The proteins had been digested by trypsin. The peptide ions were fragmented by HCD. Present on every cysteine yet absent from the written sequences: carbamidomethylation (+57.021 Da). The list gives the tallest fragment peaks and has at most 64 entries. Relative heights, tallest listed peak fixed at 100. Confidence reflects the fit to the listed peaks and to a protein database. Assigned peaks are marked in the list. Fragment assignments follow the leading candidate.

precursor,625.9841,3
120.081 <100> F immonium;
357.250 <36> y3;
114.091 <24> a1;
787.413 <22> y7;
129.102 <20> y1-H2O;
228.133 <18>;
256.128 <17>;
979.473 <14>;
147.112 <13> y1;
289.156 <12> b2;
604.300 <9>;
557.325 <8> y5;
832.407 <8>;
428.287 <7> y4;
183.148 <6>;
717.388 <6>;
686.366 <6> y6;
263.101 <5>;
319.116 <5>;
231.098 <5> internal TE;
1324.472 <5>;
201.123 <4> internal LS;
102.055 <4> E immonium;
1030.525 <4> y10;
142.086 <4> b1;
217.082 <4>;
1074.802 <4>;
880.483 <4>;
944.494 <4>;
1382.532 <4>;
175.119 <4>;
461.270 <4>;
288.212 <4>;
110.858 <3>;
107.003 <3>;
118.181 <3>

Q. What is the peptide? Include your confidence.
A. [+42.0106]-VFSNGADLSGVTEEAPLK, 99%

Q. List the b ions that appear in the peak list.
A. b1 and b2.

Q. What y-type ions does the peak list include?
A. y1, y3, y4, y5, y6, y7 and y10.

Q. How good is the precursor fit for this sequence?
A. Calc. m/z 625.9827, error +2.3 ppm.

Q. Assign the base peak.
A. Assignment for m/z 120.081: F immonium, i.e. the immonium ion of phenylalanine.